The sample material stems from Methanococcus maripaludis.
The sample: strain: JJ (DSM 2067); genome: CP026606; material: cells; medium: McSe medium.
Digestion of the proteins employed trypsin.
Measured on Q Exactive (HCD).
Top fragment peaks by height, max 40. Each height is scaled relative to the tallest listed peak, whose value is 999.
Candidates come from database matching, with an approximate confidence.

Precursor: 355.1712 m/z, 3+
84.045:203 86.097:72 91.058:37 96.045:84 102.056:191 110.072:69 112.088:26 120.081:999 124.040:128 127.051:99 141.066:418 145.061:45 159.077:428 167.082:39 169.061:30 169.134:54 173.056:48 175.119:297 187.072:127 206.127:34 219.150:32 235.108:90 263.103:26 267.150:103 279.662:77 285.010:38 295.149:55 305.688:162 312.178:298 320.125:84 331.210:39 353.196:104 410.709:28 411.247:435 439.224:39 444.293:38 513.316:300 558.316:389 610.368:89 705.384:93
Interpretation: GEGDFFVHR (confident)
Modifications: none
Elemental formula: C48H66N14O14
Monoisotopic mass: 1062.4883 Da
Bonds covered: 7 of 8
Order not shown by the fragments: G1-E2
Labelled peaks: 175.119 is y1, 312.178 is y2, 411.247 is y3, 206.127 is y3++, 558.316 is y4, 279.662 is y4++, 705.384 is y5, 353.196 is y5++, 410.709 is y6++, 439.224 is y7++, 187.072 is b2, 295.149 is y2-NH3, 169.061 is b2-H2O, 159.077 is a2, 145.061 is internal GD-CO, 173.056 is internal GD, 235.108 is internal DF-CO, 263.103 is internal DF, 320.125 is internal GDF, 84.045 is imm. E-H2O, 102.056 is imm. E, 110.072 is imm. H, 112.088 is imm. R-NH3, 120.081 is imm. F